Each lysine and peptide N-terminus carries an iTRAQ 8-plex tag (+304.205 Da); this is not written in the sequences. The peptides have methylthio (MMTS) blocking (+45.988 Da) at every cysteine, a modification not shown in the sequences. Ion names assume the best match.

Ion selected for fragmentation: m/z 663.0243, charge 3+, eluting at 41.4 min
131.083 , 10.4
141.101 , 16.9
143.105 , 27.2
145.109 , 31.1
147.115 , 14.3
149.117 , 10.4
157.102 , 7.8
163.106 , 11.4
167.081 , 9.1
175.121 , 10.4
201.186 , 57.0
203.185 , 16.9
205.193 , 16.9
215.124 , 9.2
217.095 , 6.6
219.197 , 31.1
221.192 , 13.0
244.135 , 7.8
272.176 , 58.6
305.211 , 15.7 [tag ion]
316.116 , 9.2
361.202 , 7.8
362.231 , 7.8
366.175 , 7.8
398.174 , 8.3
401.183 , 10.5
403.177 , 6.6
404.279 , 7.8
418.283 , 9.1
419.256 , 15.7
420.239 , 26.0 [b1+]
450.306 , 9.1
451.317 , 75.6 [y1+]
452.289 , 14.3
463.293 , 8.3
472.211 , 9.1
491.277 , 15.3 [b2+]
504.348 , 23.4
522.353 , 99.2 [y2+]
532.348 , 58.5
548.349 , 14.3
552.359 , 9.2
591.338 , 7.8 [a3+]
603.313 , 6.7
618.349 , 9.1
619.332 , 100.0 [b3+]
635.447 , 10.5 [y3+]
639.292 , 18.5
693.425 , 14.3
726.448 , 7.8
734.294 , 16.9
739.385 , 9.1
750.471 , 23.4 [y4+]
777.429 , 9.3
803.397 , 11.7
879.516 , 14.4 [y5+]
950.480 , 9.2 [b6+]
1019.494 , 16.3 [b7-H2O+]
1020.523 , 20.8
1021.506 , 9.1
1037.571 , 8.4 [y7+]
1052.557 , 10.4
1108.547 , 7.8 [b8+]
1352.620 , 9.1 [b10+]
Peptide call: DAQPSFSAEDIAK
Certainty: 99%
Modified residues: only the fixed ones
Molecular formula: C73[13C]14H139N21[15N]2O29
Mass error: -0.4 ppm
Share of listed intensity explained: 37%
Protein: DNA replication licensing factor MCM3 (MCM3, P25205)
Residues: 271-283
Taxon: Homo sapiens
Order not fixed by the main ion series: P4-F6, S7-A8

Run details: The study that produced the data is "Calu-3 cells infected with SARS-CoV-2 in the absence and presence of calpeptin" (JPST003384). Derived from Homo sapiens. Recorded for this sample: strain: Calu-3; material: cells. Protein cleavage by trypsin. Source instrument: TripleTOF 5600.